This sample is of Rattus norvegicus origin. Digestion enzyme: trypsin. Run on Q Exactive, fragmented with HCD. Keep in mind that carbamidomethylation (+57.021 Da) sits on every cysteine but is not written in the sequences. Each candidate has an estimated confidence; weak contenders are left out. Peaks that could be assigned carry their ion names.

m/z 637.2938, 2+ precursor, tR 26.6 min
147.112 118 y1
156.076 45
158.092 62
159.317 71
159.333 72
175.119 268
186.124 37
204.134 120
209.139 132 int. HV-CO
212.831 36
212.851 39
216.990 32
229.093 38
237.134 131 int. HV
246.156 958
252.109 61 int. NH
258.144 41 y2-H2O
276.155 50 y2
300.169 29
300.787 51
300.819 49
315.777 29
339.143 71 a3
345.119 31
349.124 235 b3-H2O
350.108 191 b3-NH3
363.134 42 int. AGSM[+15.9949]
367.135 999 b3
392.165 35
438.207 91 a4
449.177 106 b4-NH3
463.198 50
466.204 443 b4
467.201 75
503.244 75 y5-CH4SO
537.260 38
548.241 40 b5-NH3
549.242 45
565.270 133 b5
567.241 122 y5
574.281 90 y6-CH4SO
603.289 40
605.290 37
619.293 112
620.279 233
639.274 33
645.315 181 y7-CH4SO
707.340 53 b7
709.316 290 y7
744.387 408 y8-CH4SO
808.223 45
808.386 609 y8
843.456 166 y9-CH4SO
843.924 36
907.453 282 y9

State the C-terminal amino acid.
K, that is, lysine.

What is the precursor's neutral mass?
The neutral mass is 1272.573 Da, from (m/z − 1.00728) × 2.

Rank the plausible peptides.
#1 DNHVVAAGSM[+15.9949]EK 0.99

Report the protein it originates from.
Nicotinate-nucleotide pyrophosphorylase [carboxylating] (Qprt, Q5I0M2), residues 172 to 183.

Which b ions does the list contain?
b3, b4, b5 and b7.